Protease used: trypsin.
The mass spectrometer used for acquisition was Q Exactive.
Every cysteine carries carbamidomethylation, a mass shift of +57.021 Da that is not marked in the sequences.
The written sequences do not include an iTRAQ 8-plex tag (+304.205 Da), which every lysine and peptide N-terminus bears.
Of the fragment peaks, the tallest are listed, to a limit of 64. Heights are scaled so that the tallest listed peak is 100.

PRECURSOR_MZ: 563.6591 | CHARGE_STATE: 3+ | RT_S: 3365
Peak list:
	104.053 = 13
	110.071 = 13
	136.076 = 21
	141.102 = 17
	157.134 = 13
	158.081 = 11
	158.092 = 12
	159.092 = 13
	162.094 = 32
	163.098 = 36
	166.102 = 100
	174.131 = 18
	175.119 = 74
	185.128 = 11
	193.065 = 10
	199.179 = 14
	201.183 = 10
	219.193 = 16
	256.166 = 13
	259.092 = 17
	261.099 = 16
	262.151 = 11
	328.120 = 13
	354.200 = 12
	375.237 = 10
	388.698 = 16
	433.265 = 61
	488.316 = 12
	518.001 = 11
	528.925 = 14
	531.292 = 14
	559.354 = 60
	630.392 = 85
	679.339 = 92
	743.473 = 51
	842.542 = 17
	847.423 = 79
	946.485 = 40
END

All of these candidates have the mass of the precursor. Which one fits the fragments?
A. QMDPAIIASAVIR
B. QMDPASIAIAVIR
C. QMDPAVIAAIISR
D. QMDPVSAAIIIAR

Option C, QMDPAVIAAIISR.

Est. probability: 99%
Annotation: 104.053: imm M | 157.134: int. IA-CO | 158.092: y1-NH3 | 175.119: y1 | 185.128: int. IA | 256.166: int. IAA | 262.151: y2 | 375.237: y3 | 433.265: b1 | 488.316: y4 | 559.354: y5 | 630.392: y6 | 679.339: b3 | 743.473: y7 | 842.542: y8 | 847.423: b5 | 946.485: b6